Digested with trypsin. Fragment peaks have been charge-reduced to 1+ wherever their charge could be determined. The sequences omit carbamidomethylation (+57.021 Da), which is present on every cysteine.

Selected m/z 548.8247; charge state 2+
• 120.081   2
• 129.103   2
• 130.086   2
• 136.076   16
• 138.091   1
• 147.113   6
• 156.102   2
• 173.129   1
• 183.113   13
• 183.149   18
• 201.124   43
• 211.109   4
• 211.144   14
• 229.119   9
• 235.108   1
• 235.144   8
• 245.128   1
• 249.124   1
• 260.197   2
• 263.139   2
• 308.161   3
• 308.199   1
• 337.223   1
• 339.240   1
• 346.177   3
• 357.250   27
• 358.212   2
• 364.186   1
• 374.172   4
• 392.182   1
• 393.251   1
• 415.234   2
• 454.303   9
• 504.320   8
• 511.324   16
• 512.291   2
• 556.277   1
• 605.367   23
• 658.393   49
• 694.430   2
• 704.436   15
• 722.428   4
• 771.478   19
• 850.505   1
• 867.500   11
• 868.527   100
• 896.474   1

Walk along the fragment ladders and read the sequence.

The neutral mass is 1095.635 Da for the 2+ precursor at m/z 548.8247.

The y ions, taken from the C-terminus, build up from water plus a proton (19.018):
y1 147.113: +128.095 = K
y2 260.197: +113.084 = L/I
y3 357.250: +97.053 = P
y4 454.303: +97.053 = P
y5 511.324: +57.021 = G
y6 658.393: +147.069 = F
y7 771.478: +113.085 = L/I
y8 868.527: +97.049 = P
MH+ exceeds the last y ion by 228.12, corresponding to a gap that may be D + L/I, or E + V (this step gives no order)

Putting the steps together: [gap 228.12]PLFGPPLK. This is not a full sequence. Each L may be isoleucine.

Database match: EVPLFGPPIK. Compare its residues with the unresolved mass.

- EV: calculated 228.111, observed 228.12
Whole peptide: calculated 1095.633 Da, measured 1095.635.

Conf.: confident
Assigned peaks: y1 (147.11) | y2 (260.20) | y3 (357.25) | y4 (454.30) | y5 (511.32) | y6 (658.39) | y7 (771.48) | y8 (868.53) | b2 (229.12) | y1-H2O (129.10) | y1-NH3 (130.09) | y3-H2O (339.24) | b2-H2O (211.11) | b3-H2O (308.16) | a2 (201.12) | int. PL-CO (183.15) | int. PL (211.14) | int. PPI (308.20) | int. PLF (358.21) | int. PLFG (415.23) | int. PLFGP (512.29) | imm(F) (120.08)